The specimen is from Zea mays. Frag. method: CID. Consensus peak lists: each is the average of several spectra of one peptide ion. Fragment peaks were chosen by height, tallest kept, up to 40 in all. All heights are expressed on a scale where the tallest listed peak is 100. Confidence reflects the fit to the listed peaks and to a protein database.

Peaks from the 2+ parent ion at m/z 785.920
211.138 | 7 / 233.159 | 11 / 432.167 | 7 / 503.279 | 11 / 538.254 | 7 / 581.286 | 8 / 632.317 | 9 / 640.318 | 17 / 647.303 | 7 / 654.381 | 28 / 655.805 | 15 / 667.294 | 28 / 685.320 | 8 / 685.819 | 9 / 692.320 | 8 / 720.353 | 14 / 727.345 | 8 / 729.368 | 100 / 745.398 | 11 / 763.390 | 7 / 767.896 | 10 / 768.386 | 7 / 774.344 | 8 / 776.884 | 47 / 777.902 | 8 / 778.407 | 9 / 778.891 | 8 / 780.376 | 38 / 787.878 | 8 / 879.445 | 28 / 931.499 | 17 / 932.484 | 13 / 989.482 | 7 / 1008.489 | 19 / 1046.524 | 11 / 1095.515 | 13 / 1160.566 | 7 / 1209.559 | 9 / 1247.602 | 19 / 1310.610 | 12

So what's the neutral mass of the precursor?
The m/z less the proton mass (1.00728), all multiplied by 2, is 1569.825 Da.

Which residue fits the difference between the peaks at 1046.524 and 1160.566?
A difference of 114.042 is observed; it matches asparagine (N), residue mass 114.043.

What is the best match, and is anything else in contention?
IPLSNN[+0.9840]SVIEEGLGK
Reliability: fairly confident
Close rivals: none

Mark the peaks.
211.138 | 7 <b2> / 233.159 | 11 <?> / 432.167 | 7 <?> / 503.279 | 11 <y5> / 538.254 | 7 <?> / 581.286 | 8 <?> / 632.317 | 9 <y6> / 640.318 | 17 <b6> / 647.303 | 7 <?> / 654.381 | 28 <?> / 655.805 | 15 <?> / 667.294 | 28 <?> / 685.320 | 8 <?> / 685.819 | 9 <?> / 692.320 | 8 <?> / 720.353 | 14 <y14-H2O(2+)> / 727.345 | 8 <b7> / 729.368 | 100 <y14(2+)> / 745.398 | 11 <y7> / 763.390 | 7 <?> / 767.896 | 10 <?> / 768.386 | 7 <?> / 774.344 | 8 <?> / 776.884 | 47 <?> / 777.902 | 8 <?> / 778.407 | 9 <?> / 778.891 | 8 <?> / 780.376 | 38 <?> / 787.878 | 8 <?> / 879.445 | 28 <?> / 931.499 | 17 <y9> / 932.484 | 13 <?> / 989.482 | 7 <?> / 1008.489 | 19 <?> / 1046.524 | 11 <y10> / 1095.515 | 13 <?> / 1160.566 | 7 <y11> / 1209.559 | 9 <?> / 1247.602 | 19 <y12> / 1310.610 | 12 <?>

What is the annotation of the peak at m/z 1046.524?
At m/z 1046.524 the ion is y10, which denotes the last 10 residues (NSVIEEGLGK), charge 1+.

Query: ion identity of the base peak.
It is y14(2+) at m/z 729.368: the last 14 residues (PLSNNSVIEEGLGK), charge 2+.